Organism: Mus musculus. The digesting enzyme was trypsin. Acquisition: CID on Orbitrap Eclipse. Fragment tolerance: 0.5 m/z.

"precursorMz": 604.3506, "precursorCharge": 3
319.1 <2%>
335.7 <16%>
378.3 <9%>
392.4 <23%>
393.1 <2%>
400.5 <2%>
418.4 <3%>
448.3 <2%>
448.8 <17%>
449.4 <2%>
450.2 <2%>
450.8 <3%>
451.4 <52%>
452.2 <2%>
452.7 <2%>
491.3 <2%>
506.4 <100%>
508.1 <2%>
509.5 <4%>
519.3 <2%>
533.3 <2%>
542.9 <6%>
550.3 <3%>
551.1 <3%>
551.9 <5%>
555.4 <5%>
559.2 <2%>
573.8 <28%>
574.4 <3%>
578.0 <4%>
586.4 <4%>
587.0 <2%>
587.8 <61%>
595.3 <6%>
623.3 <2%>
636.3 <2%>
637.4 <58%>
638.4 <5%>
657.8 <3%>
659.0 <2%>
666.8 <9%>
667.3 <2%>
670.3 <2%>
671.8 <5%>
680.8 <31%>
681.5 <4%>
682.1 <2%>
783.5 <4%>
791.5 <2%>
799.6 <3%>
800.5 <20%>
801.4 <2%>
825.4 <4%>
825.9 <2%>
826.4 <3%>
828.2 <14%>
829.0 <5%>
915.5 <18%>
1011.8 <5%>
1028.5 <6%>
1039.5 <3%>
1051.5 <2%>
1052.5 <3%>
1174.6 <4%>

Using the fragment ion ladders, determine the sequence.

Neutral mass 1810.030 Da (precursor m/z 604.3506, 3+).

y series | from C-terminus | start H2O + H+ (19.018):
y1 451.4: +432.4 = K(+304.21)
y2 637.4: +186.0 = W
y3 800.5: +163.1 = Y
y4 915.5: +115.0 = D
MH+ - last y ion: 895.5 = a gap (residues unknown)

b-ion ladder, read starting at the N-terminus, from a single proton (1.007):
b1 418.4: +417.4 = L/I with the terminal +304.21
b2 555.4: +137.0 = H
b ion 1174.6: +619.2 = a gap (residues unknown)
Gap from the last b ion to MH+ - H2O: 618.4 = a gap, perhaps K(+304.21) + W

Between the cleavages of b 555.4 and y 915.5, by the precursor mass: 341.1 = a gap (residues unknown)

So far the sequence reads (tmtpro)-LH[341.1 Da]DYWK(tmtpro), with masses in place of the unread parts. L stands for leucine or isoleucine, which have the same mass.

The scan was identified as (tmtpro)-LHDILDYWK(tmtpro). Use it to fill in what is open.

DIL accounts for the 341.1 gap (calc. 341.195).
Whole peptide: calculated 1810.027 Da, measured 1810.030.

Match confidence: confident
Fragment assignments: 335.7 b3++, 392.4 b4++, 418.4 b1, 448.8 b5++, 451.4 y1, 452.2 y1 iso1, 506.4 b6++, 555.4 b2, 587.8 b7++, 637.4 y2, 638.4 y2 iso1, 680.8 b8++, 800.5 y3, 801.4 y3 iso1, 915.5 y4, 1174.6 b7